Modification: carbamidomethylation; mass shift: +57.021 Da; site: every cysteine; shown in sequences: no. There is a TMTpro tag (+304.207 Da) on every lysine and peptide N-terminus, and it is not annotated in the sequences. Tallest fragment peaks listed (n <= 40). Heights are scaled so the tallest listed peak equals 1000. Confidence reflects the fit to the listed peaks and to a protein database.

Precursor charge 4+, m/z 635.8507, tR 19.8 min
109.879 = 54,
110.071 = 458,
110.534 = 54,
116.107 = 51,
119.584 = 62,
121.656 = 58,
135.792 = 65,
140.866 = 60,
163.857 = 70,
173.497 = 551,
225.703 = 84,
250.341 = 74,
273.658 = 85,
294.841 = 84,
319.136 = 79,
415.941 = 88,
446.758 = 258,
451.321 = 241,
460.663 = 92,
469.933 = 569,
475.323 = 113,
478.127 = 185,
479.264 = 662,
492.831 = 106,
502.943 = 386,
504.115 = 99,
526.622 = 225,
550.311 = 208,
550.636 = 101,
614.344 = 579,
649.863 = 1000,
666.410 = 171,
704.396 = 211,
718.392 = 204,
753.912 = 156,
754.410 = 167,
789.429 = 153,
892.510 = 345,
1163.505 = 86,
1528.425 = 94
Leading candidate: GRPQQEVQAHAAAPENTK
How sure: 99%
Modified residues: only the fixed ones
Precursor error: -0.6 ppm
Matched intensity: 62%
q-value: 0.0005
Precursor neutral mass: 2539.374 Da
Peak assignments:
451.321 → y1
666.410 → y3
892.510 → y5
446.758 → y5²⁺
550.311 → b7²⁺
614.344 → b8²⁺
649.863 → b9²⁺
718.392 → b10²⁺
479.264 → b10³⁺
753.912 → b11²⁺
502.943 → b11³⁺
789.429 → b12²⁺
526.622 → b12³⁺
110.071 → imm(H)
754.410 → b11²⁺ 13C

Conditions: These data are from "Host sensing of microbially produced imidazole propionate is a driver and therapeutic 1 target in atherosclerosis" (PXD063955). Source organism: Mus musculus. The sample was digested using trypsin. MS2 spectra: HCD, acquired on Orbitrap Fusion.